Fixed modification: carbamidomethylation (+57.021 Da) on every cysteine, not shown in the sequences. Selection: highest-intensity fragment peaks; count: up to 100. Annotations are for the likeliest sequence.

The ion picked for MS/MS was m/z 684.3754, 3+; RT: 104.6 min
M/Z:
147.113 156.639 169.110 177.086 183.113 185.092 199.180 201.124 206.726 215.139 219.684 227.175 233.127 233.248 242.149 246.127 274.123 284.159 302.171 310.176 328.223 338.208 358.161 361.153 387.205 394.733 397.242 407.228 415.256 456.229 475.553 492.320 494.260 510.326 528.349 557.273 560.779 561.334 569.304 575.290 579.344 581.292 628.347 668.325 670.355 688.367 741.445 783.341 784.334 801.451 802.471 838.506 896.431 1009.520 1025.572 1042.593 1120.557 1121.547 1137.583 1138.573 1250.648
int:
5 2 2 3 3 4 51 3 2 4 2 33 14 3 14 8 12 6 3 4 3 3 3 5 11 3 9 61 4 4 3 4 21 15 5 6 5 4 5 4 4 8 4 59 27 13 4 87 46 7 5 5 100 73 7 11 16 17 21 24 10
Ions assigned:
y1 +K: 147.113
y2 +Y: 310.176
y3 +P: 407.228
y4 +S: 494.260
y5 +S: 581.292
y6 +S: 668.325
y7 +D: 783.341
y8 +L: 896.431
y9 +L: 1009.520
y10 +Q: 1137.583
y11 +L: 1250.648
b2 +LL: 227.175
b3 +T: 328.223
b4 +S: 415.256
b6 +IC: 688.367
b7 +I: 801.451
b9 +LQ: 1042.593
y10-NH3: 1120.557
y10-NH3++: 560.779
b4-H2O: 397.242
b5-H2O: 510.326
b6-H2O: 670.355
b9-NH3: 1025.572
a2: 199.180
SI-H2O internal: 183.113
SP internal: 185.092
SI internal: 201.124
LT internal: 215.139
LQ internal: 242.149
IC-CO internal: 246.127
IC internal: 274.123
LTS-H2O internal: 284.159
LTS internal: 302.171
SIC internal: 361.153
ICI internal: 387.205
Candidate peptides:
#1 LLTSICILQLLDSSSPYK [0.99]
Elemental formula: C92H155N21O29S; Mass error: +1.1 ppm; Share of listed intensity explained: 80%; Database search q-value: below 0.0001; Species: Sordaria macrospora; Neutral mass: 2050.104 Da; Stretches of unproven order: I5-C6

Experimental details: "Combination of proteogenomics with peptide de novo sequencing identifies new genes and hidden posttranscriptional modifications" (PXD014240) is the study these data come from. This one is from Sordaria macrospora. Conditions of this sample: strain: R19027 (wild type); genotype: wild type; genome: PRJNA391581; material: mycelium; time: 7 days; medium: BMM liquid medium; method: trypsin digestion, pH 8. Protease for the digest: trypsin.